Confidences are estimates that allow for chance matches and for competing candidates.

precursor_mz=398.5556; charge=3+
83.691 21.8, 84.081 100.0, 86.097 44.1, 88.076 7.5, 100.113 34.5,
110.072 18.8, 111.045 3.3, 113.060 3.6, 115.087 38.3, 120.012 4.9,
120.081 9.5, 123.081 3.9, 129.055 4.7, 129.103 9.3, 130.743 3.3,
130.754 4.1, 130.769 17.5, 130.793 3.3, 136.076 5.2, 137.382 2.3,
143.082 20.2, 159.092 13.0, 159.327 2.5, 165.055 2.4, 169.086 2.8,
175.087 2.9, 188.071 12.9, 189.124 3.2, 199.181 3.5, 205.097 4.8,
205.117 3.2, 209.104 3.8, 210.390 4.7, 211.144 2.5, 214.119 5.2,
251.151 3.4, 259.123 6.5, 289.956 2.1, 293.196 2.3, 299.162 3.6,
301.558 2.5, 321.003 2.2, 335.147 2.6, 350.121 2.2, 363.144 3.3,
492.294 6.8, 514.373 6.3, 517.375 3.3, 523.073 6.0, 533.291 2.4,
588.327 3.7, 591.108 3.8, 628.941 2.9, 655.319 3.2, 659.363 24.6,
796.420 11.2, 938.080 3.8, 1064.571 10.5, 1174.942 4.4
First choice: AAAALHAQVRW [0.99]
Modifications: none
Molecular formula: C54H84N18O13
Calculated monoisotopic mass: 1192.6465 Da
Error: -1.3 ppm
Cleavages seen: 6 of 10
Protein match: RNA-binding protein with multiple splicing 2 (RBPMS2, Q6ZRY4)
Position in protein: 182-192
Order taken from the database: A4-L5, Q8-R10
Annotated peaks: y1 (205.10) | y4 (588.33) | y5 (659.36) | y6 (796.42) | b2 (143.08) | b3 (214.12) | a2 (115.09) | L/I immonium (86.10) | H immonium (110.07) | W immonium (159.09)

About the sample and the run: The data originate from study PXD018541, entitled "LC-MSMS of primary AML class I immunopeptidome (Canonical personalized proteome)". The sample was sourced from Homo sapiens. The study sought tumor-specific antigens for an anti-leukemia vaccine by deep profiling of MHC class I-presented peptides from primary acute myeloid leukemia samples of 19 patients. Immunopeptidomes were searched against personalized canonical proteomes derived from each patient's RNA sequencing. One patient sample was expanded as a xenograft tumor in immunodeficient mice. Take into account that no protease digestion was applied to these peptides. Source instrument: Q Exactive HF.